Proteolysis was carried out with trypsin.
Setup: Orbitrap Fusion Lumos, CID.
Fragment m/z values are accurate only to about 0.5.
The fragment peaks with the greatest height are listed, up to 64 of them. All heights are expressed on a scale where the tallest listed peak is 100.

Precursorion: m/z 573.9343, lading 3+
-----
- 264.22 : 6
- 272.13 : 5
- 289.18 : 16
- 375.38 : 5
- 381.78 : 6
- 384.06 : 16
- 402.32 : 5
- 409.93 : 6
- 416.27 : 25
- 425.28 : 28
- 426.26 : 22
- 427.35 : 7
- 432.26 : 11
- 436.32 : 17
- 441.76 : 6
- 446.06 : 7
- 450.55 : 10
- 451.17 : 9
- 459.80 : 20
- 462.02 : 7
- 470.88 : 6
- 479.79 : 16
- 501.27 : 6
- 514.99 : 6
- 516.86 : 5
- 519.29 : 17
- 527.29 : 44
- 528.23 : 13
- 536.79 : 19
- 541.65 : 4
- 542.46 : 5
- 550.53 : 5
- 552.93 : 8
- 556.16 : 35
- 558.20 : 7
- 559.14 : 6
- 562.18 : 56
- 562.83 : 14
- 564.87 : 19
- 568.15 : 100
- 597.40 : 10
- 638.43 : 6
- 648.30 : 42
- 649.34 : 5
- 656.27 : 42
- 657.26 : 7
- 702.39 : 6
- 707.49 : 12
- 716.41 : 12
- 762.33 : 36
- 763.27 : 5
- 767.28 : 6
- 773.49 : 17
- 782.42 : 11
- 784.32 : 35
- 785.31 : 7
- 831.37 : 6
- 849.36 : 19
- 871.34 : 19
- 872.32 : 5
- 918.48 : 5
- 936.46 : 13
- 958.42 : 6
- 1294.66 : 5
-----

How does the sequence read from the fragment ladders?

Precursor at m/z 573.9343 and 3+, hence neutral mass 1718.781 Da.

y-ion series, C-terminus onward, starting at 19.018 (water plus a proton):
y2 289.18: +270.16 = perhaps N + R (order unknown)
y4 527.29: +238.11 = perhaps H + T (order unknown)
y5 656.27: +128.98 = E
y6 784.32: +128.05 = Q
y7 871.34: +87.02 = S
y8 958.42: +87.08 = S
Mass difference, last y ion to MH+: 761.37 = an unassigned stretch

Start at 1.007 (a proton) and follow the b series from the N-terminus:
b2 432.26: +431.25 = perhaps A + M, or D + S, or T + T, after taking off the terminal +229.16 (order unknown)
b3 519.29: +87.03 = S
b4 648.30: +129.01 = E
b5 762.33: +114.03 = N
b6 849.36: +87.03 = S
b7 936.46: +87.10 = S
b(n) 1294.66: +358.20 = an unassigned stretch
Mass difference, last b ion to MH+ minus H2O: 407.12 = an unassigned stretch

Joining the ladders at b 1294.66 and y 527.29: 101.15 = T
Joining the ladders at b 1294.66 and y 289.18: 136.96 = H

These steps get as far as [431.25]SENSSQETH[270.16], leaving the gaps open.

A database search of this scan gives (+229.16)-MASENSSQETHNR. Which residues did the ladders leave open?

Gap 431.25 -> (+229.16)-MA (431.241)
Gap 270.16 -> NR (270.144)
The whole peptide comes to 1718.785 Da, against 1718.781 measured.

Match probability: 99%
Peak identities: 264.22 -> y4++; 272.13 -> y2-NH3; 289.18 -> y2; 416.27 -> b6-H2O++; 425.28 -> b6++; 432.26 -> b2; 436.32 -> y7++; 459.80 -> b7-H2O++; 470.88 -> y8-H2O++; 479.79 -> y8++; 501.27 -> b3-H2O; 519.29 -> b3; 527.29 -> y4; 528.23 -> y4 iso1; 536.79 -> y9++; 568.15 -> p-H2O+++; 597.40 -> b9++; 648.30 -> b4; 649.34 -> b4 iso1; 656.27 -> y5; 657.26 -> y5 iso1; 707.49 -> b11-H2O++; 716.41 -> b11++; 762.33 -> b5; 763.27 -> b5 iso1; 767.28 -> y6-NH3; 773.49 -> b12++; 784.32 -> y6; 785.31 -> y6 iso1; 831.37 -> b6-H2O; 849.36 -> b6; 871.34 -> y7; 872.32 -> y7 iso1; 918.48 -> b7-H2O; 936.46 -> b7; 958.42 -> y8; 1294.66 -> b10